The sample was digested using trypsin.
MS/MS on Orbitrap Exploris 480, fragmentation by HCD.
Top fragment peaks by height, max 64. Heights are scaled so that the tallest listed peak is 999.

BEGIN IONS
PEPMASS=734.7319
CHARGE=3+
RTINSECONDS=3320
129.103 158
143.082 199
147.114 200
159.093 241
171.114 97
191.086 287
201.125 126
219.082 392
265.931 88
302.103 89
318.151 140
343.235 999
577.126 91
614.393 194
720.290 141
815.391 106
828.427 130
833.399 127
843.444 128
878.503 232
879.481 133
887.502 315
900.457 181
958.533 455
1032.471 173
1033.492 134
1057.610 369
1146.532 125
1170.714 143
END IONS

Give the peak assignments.
mz,ion
147.114,y1
343.235,y3
614.393,y6
887.502,y8
958.533,y9
1057.610,y10
219.082,b2
318.151,b3
720.290,b7
1032.471,b10
129.103,y1-H2O
191.086,a2
171.114,internal VA
201.125,internal VT
159.093,imm. W

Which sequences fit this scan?
SMVTADDIAQIVASWTGIPVK - good, 90%